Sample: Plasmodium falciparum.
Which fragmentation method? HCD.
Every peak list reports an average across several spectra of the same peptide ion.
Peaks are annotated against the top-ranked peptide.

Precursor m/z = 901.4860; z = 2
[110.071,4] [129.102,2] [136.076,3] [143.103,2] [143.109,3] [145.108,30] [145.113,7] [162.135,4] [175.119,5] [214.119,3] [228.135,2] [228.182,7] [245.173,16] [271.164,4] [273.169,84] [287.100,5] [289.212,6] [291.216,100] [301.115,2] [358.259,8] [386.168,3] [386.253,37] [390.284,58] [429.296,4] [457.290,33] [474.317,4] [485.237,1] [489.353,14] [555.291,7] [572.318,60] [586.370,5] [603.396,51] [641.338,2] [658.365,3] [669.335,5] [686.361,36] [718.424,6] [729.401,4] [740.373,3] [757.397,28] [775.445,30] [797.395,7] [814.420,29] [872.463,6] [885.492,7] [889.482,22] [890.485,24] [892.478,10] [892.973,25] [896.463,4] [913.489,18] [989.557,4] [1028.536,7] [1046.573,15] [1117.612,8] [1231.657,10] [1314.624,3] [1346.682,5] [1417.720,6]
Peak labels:
m/z 291.216: y1
m/z 390.284: y2
m/z 489.353: y3
m/z 603.396: y4
m/z 718.424: y5
m/z 775.445: y6
m/z 889.482: y7
m/z 273.169: b1
m/z 386.253: b2
m/z 457.290: b3
m/z 572.318: b4
m/z 686.361: b5
m/z 757.397: b6
m/z 814.420: b7
m/z 913.489: b8
m/z 586.370: y4-NH3
m/z 872.463: y7-NH3
m/z 555.291: b4-NH3
m/z 669.335: b5-NH3
m/z 740.373: b6-NH3
m/z 797.395: b7-NH3
m/z 896.463: b8-NH3
m/z 245.173: a1
m/z 358.259: a2
m/z 429.296: a3
m/z 658.365: a5
m/z 729.401: a6
m/z 885.492: a8
m/z 892.478: precursor-H2O 2+
m/z 892.973: precursor-NH3 2+
m/z 214.119: VN internal
m/z 228.135: AGV internal
m/z 287.100: NGD internal
m/z 301.115: ADN internal
m/z 386.168: VNGD internal
m/z 145.108: cleaved tag
m/z 890.485: y7 M+1
Best candidate: [iTRAQ4plex]-QIADNAGVNGDNVVK[iTRAQ4plex]
Confidence in the match: confident, 99%
Molecular formula: C70[13C]6H128N22[15N]2O26 | Theoretical neutral mass: 1800.9574 Da | Residues the ladder does not order: none